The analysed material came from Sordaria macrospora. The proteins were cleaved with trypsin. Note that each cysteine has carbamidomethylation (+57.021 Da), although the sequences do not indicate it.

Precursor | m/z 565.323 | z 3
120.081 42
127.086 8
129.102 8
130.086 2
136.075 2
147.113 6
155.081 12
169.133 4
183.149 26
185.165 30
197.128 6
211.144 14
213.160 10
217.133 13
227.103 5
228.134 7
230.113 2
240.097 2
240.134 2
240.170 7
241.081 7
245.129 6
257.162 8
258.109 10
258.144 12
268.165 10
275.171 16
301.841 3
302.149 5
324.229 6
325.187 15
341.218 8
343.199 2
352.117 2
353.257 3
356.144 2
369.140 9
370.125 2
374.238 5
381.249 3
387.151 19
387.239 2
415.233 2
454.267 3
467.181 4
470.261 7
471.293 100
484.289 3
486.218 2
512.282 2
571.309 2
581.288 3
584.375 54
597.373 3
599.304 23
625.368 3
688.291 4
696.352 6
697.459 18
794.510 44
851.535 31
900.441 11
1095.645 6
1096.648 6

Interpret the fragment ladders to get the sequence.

In neutral form, the 3+ precursor at m/z 565.323 has a mass of 1692.947 Da.

y ions, from the C-terminus, starting at water plus a proton (19.018):
y1 147.113: +128.095 = K
y2 275.171: +128.058 = Q
y3 374.238: +99.067 = V
y4 471.293: +97.055 = P
y5 584.375: +113.082 = L/I
y6 697.459: +113.084 = L/I
y7 794.510: +97.051 = P
y8 851.535: +57.025 = G
y10 1095.645: +244.110 = a mass that would fit F + P, or L/I + M
Beyond the last y ion, up to the whole peptide (MH+): 598.31 = a stretch that the mass alone does not identify

b ladder as read from the N-terminus, with a proton (1.007) as the base:
b2 213.160: +212.153 = a mass that would fit L/I + V
b3 341.218: +128.058 = Q
b4 470.261: +129.043 = E
b5 599.304: +129.043 = E
b6 696.352: +97.048 = P
b8 900.441: +204.089 = a mass that would fit F + G

Joining the ladders at b 696.352 and y 851.535: 147.07 = F

Partial sequence: {212.153}QEEPFGPLLPVQK. Each L may be isoleucine.

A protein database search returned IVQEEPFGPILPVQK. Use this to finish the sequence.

Gap 212.153 -> IV (212.152)
Calculated mass 1692.945 Da; observed 1692.947 Da.

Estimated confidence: confident
Fragment assignments: 147.113: y1, 275.171: y2, 374.238: y3, 471.293: y4, 584.375: y5, 697.459: y6, 794.510: y7, 851.535: y8, 1095.645: y10, 213.160: b2, 341.218: b3, 470.261: b4, 599.304: b5, 696.352: b6, 900.441: b8, 129.102: y1-H2O, 130.086: y1-NH3, 257.162: y2-H2O, 258.144: y2-NH3, 454.267: y4-NH3, 581.288: b5-H2O, 185.165: a2, 571.309: a5, 127.086: int. GP-CO, 155.081: int. GP, 169.133: int. PV-CO, 183.149: int. PI-CO, 197.128: int. PV, 211.144: int. PI, 217.133: int. PF-CO, 227.103: int. EP, 228.134: int. VQ, 230.113: int. QE-CO, 240.097: int. QE-H2O, 245.129: int. PF, 258.109: int. QE, 268.165: int. GPI, 302.149: int. PFG, 324.229: int. PIL, 325.187: int. PVQ, 356.144: int. EEP, 369.140: int. QEE-H2O, 381.249: int. GPIL, 387.151: int. QEE, 415.233: int. FGPI, 486.218: int. VQEE, 625.368: int. PFGPIL, 120.081: imm F, 1096.648: y10 iso1